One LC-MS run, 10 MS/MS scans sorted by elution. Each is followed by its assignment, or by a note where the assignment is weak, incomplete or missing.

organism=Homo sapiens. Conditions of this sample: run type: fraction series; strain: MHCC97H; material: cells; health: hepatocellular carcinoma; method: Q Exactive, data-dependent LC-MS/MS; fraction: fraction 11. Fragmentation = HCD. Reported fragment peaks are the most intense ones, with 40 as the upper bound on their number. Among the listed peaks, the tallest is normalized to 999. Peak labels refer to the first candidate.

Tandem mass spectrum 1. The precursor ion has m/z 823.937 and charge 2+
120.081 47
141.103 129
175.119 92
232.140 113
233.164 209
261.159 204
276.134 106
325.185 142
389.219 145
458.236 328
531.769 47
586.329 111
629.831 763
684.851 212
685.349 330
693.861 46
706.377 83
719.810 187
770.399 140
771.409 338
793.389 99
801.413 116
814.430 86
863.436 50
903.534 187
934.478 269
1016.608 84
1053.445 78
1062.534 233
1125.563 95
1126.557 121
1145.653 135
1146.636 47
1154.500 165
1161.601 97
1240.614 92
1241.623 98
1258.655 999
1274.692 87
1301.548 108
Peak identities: imm(F) (120.081), y(1) (175.119), y(2) (232.140), a(2) (233.164), b(2) (261.159), int. FQ (276.134), int. QPV (325.185), b(3) (389.219), y(4) (458.236), y(9)^2 (531.769), y(5) (586.329), y(11)^2 (629.831), y(12)-H2O^2 (684.851), y(12)-NH3^2 (685.349), y(12)^2 (693.861), y(7) (771.409), y(8) (934.478), y(9) (1062.534), y(10) (1161.601), y(11)-NH3 (1241.623), y(11) (1258.655)
First choice: LFQPVQYGQKPEGR (0.99)
Protein's organism: Homo sapiens
Observed mass: 1645.859 Da
Order not fixed by the main ion series: L1-F2, G8-Q9, P11-E12

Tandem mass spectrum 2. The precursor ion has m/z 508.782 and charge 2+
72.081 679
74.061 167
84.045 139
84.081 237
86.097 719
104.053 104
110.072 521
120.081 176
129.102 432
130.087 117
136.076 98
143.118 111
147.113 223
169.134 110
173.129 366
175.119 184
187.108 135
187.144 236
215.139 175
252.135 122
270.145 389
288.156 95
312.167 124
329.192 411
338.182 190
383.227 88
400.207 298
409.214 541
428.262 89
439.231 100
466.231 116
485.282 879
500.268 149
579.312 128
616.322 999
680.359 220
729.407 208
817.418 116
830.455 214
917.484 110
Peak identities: imm(V) (72.081), imm(T) (74.061), imm(L/I) (86.097), imm(M) (104.053), y(1) (175.119), b(2) (187.108), int. TL-CO (187.144), int. TL (215.139), b(3)-H2O (270.145), b(3) (288.156), y(3)-NH3 (312.167), y(3) (329.192), b(4)-H2O (383.227), y(4) (428.262), y(5) (485.282), prec-NH3^2 (500.268), y(6) (616.322), y(7) (729.407), y(8) (830.455), y(9) (917.484)
First choice: VSTLMGVPGR (0.99)
Protein's organism: Homo sapiens
Observed mass: 1015.549 Da
Order not fixed by the main ion series: P8-G9

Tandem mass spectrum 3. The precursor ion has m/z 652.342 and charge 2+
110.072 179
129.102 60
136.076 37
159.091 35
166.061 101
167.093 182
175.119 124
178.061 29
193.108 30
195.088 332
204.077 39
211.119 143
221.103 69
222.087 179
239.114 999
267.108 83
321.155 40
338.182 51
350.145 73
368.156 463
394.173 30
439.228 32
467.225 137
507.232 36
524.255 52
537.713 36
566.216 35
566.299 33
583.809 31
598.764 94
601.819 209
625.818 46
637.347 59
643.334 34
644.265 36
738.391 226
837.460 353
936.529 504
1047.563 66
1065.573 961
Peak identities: imm(H) (110.072), imm(Y) (136.076), imm(W) (159.091), y(1) (175.119), a(2) (211.119), b(2)-H2O (221.103), b(2) (239.114), int. HE (267.108), y(2)-NH3 (321.155), y(2) (338.182), b(3)-H2O (350.145), b(3) (368.156), a(4) (439.228), b(4) (467.225), y(3)-NH3 (507.232), y(9)^2 (601.819), y(4) (637.347), prec-H2O^2 (643.334), y(5) (738.391), y(6) (837.460), y(7) (936.529), y(8)-H2O (1047.563), y(8) (1065.573)
First choice: THEVVTLWYR (0.99)
Observed mass: 1302.669 Da
Order not fixed by the main ion series: L7-W8

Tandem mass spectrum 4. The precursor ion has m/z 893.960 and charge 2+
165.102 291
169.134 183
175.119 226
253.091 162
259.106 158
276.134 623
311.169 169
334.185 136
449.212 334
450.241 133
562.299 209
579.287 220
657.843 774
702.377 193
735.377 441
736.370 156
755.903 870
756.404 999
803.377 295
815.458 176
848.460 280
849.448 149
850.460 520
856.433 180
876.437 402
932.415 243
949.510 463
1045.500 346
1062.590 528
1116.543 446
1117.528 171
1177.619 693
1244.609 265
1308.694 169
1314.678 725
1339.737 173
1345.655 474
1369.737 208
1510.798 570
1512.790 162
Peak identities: y(1) (175.119), int. HD (253.091), b(2)-NH3 (259.106), b(2) (276.134), int. PVH (334.185), int. PVHD (449.212), y(4) (450.241), int. PVHDL (562.299), y(5) (579.287), y(12)^2 (657.843), y(7) (735.377), y(14)^2 (755.903), y(14)^2 M+1 (756.404), y(8) (848.460), y(9) (949.510), y(10) (1062.590), y(11) (1177.619), y(12) (1314.678), y(14) (1510.798)
First choice: FQPVHDLTIGVEFGAR picked at isotope +1 (0.80); alternatively FQ(deam)PVHDLTIGVEFGAR (0.10)
The extra dalton could be deamidation or an isotope peak.
Observed mass: 1785.905 Da (M+1 peak)

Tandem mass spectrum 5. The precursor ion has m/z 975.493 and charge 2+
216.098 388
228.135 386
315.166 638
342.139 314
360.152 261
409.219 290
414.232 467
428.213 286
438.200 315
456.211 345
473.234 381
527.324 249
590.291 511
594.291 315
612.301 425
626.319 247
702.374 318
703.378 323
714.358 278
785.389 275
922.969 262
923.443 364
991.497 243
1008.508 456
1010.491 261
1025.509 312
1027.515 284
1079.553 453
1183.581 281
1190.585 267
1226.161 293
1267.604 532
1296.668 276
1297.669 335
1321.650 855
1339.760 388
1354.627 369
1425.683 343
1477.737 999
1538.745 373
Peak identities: b(4)-H2O (342.139), b(4) (360.152), int. LHSA (409.219), b(5)-NH3 (456.211), b(5) (473.234), y(5) (590.291), b(7)-NH3 (612.301), y(6) (703.378), y(9) (1008.508), y(10) (1079.553), y(11)-NH3 (1190.585), y(12) (1321.650), y(14) (1477.737)
First choice: GSTNLGVNQAGFTLHSAIY (0.90)
Protein's organism: Homo sapiens
Observed mass: 1948.971 Da
Order not fixed by the main ion series: G1-N4, G6-V7, N8-Q9, G11-T13, H15-Y19

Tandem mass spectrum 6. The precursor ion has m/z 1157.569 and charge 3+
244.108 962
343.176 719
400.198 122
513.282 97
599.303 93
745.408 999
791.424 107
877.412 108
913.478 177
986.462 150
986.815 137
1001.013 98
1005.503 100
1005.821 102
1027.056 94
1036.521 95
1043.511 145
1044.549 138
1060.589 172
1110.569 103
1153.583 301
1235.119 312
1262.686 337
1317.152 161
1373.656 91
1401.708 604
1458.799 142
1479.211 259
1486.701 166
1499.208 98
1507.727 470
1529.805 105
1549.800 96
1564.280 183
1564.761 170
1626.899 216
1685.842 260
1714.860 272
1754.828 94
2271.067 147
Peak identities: b(2) (244.108), b(3) (343.176), b(5) (513.282), int. PSTELA (599.303), y(7) (745.408), y(18)^2 (1001.013), y(19)^2 (1036.521), y(10) (1060.589), y(21)^2 (1153.583), y(22)^2 (1235.119), y(24)^2 (1373.656), y(13) (1401.708), y(26)^2 (1479.211), y(27)-NH3^2 (1499.208), y(27)^2 (1507.727), y(14) (1529.805), y(28)^2 (1564.280)
First choice: GWVLGPNNYYSFASQQQKPEDTTIPSTELAK picked at isotope +1 (0.90)
Protein's organism: Homo sapiens
Observed mass: 3469.685 Da (M+1 peak)
Order not fixed by the main ion series: G1-W2, P6-N7, N8-Y9, S11-F12, S14-Q17, P19-D21, T22-I24, P25-K31

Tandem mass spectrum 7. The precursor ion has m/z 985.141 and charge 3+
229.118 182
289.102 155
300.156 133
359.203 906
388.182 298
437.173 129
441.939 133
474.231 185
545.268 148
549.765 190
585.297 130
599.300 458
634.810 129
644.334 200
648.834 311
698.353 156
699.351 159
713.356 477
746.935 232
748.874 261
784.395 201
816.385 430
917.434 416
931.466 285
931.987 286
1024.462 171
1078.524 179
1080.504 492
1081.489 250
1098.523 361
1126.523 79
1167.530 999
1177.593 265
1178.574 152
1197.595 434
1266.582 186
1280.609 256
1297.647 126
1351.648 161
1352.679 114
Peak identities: int. VEA (300.156), y(3) (359.203), y(4) (474.231), y(5) (545.268), y(6) (644.334), y(8) (816.385), y(9) (917.434), y(10) (1080.504), y(11) (1167.530), y(12) (1280.609), y(13) (1351.648)
First choice: (ac)-MLLGM(ox)EAAGSAGGVVEAAISYTGDVADPSR (0.80); alternatively (ac)-M(ox)LLGMEAAGSAGGVVEAAISYTGDVADPSR (0.05)
The doubt is over which residue is modified.
Protein's organism: Homo sapiens
Observed mass: 2952.401 Da

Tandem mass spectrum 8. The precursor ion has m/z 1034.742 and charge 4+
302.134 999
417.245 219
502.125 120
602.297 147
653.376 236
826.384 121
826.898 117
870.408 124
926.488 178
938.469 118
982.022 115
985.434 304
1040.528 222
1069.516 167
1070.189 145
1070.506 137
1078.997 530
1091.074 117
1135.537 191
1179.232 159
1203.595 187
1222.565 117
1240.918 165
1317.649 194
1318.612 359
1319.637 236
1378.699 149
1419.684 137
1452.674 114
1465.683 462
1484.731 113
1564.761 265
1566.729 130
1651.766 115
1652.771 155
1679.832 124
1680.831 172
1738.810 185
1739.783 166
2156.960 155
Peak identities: b(3) (302.134), y(3) (417.245), y(9)^2 (602.297), y(5) (653.376), y(12)^2 (826.384), y(7) (926.488), y(8) (1040.528), y(26)^3 (1069.516), y(17)^2 (1078.997), y(18)^2 (1135.537), y(9) (1203.595), y(31)^3 (1240.918), y(10) (1318.612), y(11) (1465.683), y(12) (1651.766), y(12) M+1 (1652.771), y(13) (1738.810), y(17) (2156.960)
First choice: SVDLGEDNVTEQTNHIIIPSYASWFDYNC(cam)IHVIER picked at isotope +1 (0.65); alternatively SVDLGEDN(deam)VTEQTNHIIIPSYASWFDYNC(cam)IHVIER (0.10); alternatively SVDLGEDNVTEQTN(deam)HIIIPSYASWFDYNC(cam)IHVIER (0.10); alternatively SVDLGEDNVTEQ(deam)TNHIIIPSYASWFDYNC(cam)IHVIER (0.05)
Protein's organism: Homo sapiens
Observed mass: 4134.939 Da (M+1 peak)

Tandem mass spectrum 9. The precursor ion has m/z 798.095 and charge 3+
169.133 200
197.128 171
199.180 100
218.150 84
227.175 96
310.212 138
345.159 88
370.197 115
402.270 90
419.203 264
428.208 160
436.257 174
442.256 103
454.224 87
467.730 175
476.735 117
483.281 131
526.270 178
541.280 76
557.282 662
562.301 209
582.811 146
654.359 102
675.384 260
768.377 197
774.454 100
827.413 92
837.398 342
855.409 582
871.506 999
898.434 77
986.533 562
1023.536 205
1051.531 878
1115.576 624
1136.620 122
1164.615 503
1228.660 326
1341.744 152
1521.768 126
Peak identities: int. PV-CO (169.133), int. PV (197.128), int. LL-CO (199.180), y(2) (218.150), int. LL (227.175), int. PVL (310.212), int. LC(cam)A (345.159), y(4) (402.270), b(7)-H2O^2 (419.203), b(7)^2 (428.208), y(8)^2 (436.257), b(3) (442.256), b(8)-H2O^2 (467.730), b(8)^2 (476.735), b(9)^2 (526.270), int. PVLC(cam)A (541.280), b(4) (557.282), y(5) (562.301), b(10)^2 (582.811), int. PVLC(cam)AL (654.359), y(6) (675.384), b(6) (768.377), y(7) (774.454), a(7) (827.413), b(7)-H2O (837.398), b(7) (855.409), y(8) (871.506), y(9) (986.533), a(9) (1023.536), b(9) (1051.531), y(10) (1115.576), a(10) (1136.620), b(10) (1164.615), y(11) (1228.660), y(12) (1341.744), b(13) (1521.768)
First choice: RWVDPNSPVLLEDPVLC(cam)ALAK (0.90)
Observed mass: 2391.263 Da
Order not fixed by the main ion series: R1-V3, P5-N6, A18-L19, A20-K21

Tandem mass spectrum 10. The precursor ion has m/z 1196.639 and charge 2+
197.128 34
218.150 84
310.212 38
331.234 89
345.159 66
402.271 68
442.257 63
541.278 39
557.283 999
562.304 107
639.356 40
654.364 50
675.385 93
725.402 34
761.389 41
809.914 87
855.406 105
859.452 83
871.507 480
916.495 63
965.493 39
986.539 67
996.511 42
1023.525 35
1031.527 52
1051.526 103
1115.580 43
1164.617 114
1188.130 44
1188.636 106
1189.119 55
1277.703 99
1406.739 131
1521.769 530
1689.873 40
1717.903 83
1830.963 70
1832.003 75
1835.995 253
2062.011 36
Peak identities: int. PV (197.128), y(2) (218.150), int. PVL (310.212), y(3) (331.234), int. LC(cam)A (345.159), y(4) (402.271), b(3) (442.257), int. PVLC(cam)A (541.278), b(4) (557.283), y(5) (562.304), b(11)^2 (639.356), int. PVLC(cam)AL (654.364), y(6) (675.385), b(13)^2 (761.389), b(14)^2 (809.914), b(7) (855.406), b(15)^2 (859.452), y(8) (871.507), y(9) (986.539), b(18)^2 (1031.527), b(9) (1051.526), y(10) (1115.580), b(10) (1164.617), prec-NH3^2 (1188.130), prec-NH3^2 M+1 (1188.636), b(11) (1277.703), b(12) (1406.739), b(13) (1521.769), b(15) (1717.903), b(16) (1830.963), y(17) (1835.995)
First choice: RWVDPNSPVLLEDPVLC(cam)ALAK (0.90)
Observed mass: 2391.263 Da
Order not fixed by the main ion series: R1-V3, P5-S7, P8-V9, A20-K21